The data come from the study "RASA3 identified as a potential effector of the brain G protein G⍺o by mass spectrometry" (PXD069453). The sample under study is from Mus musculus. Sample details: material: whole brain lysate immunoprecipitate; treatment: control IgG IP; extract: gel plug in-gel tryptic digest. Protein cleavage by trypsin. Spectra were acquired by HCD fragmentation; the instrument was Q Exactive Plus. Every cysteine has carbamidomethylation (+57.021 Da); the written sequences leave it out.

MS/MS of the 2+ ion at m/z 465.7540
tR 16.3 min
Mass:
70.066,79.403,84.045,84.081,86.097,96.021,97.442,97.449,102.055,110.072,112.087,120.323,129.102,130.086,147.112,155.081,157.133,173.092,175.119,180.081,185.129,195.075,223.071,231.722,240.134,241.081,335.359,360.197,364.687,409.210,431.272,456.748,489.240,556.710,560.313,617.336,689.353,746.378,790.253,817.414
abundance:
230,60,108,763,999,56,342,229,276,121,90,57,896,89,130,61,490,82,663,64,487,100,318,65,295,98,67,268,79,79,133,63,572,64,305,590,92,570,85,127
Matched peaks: immonium L/I 86.10, immonium K-NH3 84.08, y1 175.12, y5 617.34, y4 489.24, y6 746.38, a2 157.13, b2 185.13, immonium E 102.06, y3 360.20, y7 817.41, immonium E-H2O 84.05, immonium R-NH3 112.09, y6-H2O²⁺ 364.69, y7²⁺ 409.21, prec-H2O²⁺ 456.75
Top candidate: LAEKENAR
Posterior probability: 99%
Formula: C38H67N13O14 | Mass error: +0.4 ppm | Bonds covered: 6 of 7 | Taxon: Mus musculus | Precursor neutral mass: 929.493 Da